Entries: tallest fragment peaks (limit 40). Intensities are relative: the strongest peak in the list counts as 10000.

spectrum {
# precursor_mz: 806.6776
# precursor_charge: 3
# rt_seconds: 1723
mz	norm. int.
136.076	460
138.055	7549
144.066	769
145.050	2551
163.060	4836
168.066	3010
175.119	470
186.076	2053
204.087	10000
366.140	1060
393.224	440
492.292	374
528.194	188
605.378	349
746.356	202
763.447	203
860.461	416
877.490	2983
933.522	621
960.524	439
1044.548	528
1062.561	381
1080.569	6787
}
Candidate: N[+1540.5285]GTLVAFR
Estimated confidence: fairly high
Competing matches: none in contention
Error: +0.3 ppm
Species: Equus caballus
Measured neutral mass: 2417.011 Da
Matched peaks:
y1	175.119
y3	393.224
y4	492.292
y5	605.378
y7	763.447
ox HexNAc fragment	138.055
ox HexNAc fragment	144.066
ox HexNAc-2H2O	168.066
ox HexNAc-H2O	186.076
ox HexNAc	204.087
ox HexHexNAc	366.140
ox Hex2HexNAc	528.194
Y0	877.490
Y1	1080.569

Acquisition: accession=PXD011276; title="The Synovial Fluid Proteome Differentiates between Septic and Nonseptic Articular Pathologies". The sample was obtained from Equus caballus. The sample: material: synovial fluid; health: osteoarthritis; extract: ProteoMiner low-abundance protein enrichment, on-bead tryptic digest. Proteins were digested with trypsin. Instrument: Q Exactive.